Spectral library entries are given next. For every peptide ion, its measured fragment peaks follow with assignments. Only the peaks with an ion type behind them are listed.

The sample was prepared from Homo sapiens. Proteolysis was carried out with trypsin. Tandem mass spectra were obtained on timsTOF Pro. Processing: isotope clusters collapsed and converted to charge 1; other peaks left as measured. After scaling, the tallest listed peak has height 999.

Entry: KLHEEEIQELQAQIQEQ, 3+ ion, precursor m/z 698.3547
(258.108, 248) "y2-H2O"
(386.170, 171) "y3-H2O"
(441.246, 243) "int LQAQ"
(495.751, 243) "b8-NH3++"
(568.784, 213) "b9++"
(637.331, 176) "b5"
(766.372, 171) "b6"
(836.934, 258) "b14-NH3++"
(965.488, 239) "b16-NH3++"
(1007.521, 194) "b8"
(1118.548, 312) "b9-H2O"
(1136.563, 327) "b9"
(1430.719, 159) "b12-H2O"
(1448.736, 548) "b12"
(1576.809, 999) "b13"
(1661.897, 292) "a14"
(1689.885, 851) "b14"
(1817.947, 683) "b15"
ID confidence: 99%